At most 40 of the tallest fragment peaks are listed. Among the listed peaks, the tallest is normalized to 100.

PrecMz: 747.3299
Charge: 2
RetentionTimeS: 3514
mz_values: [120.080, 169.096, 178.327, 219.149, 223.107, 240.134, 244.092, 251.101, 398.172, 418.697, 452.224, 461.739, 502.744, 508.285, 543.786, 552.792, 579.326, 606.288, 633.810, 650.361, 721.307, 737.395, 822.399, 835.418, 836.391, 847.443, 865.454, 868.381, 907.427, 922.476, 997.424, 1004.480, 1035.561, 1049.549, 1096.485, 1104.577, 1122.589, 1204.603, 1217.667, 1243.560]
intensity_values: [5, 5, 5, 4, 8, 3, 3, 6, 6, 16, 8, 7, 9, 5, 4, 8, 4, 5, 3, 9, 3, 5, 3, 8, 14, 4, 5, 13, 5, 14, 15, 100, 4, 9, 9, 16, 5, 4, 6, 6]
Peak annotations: y6 606.288, y7 721.307, y8 868.381, y9 997.424, y10 1096.485, y11 1243.560, b2 251.101, b3 398.172, a2 223.107, Imm-F 120.080
Candidate peptides:
#1 SYFVEFDSASGER, 99%
Modifications: none
Elemental formula: C66H92N16O24
Precursor error: -1.2 ppm
Matched intensity: 20%
Bond coverage: 6 of 12
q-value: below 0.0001
Precursor neutral mass: 1492.645 Da
Order not fixed by the main ion series: S1-Y2, S8-R13

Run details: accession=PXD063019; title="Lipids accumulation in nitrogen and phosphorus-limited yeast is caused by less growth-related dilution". The study's record names Yarrowia lipolytica and Rhodotorula toruloides. Sample conditions: strain: IFO0880; material: cells; method: label-free data-dependent acquisition, Orbitrap Fusion Lumos. The sample was digested using trypsin. Fragmentation method: HCD.